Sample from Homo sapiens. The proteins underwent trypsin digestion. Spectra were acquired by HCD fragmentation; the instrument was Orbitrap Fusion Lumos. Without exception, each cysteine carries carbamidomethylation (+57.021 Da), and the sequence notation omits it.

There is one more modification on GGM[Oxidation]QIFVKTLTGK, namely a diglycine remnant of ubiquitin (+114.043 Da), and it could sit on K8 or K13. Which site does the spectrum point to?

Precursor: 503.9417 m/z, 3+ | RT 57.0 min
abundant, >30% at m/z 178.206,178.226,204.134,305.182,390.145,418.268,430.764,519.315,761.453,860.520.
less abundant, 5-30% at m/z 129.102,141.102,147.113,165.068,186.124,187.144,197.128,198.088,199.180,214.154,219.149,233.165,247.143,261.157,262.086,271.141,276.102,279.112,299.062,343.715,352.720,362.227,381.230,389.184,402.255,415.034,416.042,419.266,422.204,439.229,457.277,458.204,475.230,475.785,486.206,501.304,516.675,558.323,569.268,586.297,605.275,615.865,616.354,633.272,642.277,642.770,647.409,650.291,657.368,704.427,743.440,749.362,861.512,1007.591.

The position is K8, as in GGM[Oxidation]QIFVK[GG]TLTGK. On the basis of y2 at 204.134, y3 at 305.182 and y5 at 519.315, the site that fits is K8, not K13.

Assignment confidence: 99%
Peaks accounted for: y1-H2O (129.102); y1 (147.113); y2-H2O (186.124); b3-CH4SO (198.088); y2 (204.134); internal FV-CO (219.149); internal FV (247.143); b3 (262.086); internal M[Oxidation]Q (276.102); y3 (305.182); y6++ (381.230); internal M[Oxidation]QI (389.184); b4 (390.145); y4 (418.268); y7++ (430.764); b5-CH4SO (439.229); internal K[GG]TL (457.277); b5-NH3 (486.206); y5-H2O (501.304); y5 (519.315); internal K[GG]TLT (558.323); b6-CH4SO (586.297); y10-H2O++ (615.865); y10-NH3++ (616.354); b6-NH3 (633.272); b6 (650.291); y6-H2O (743.440); b7 (749.362); y6 (761.453); y7 (860.520); y8 (1007.591)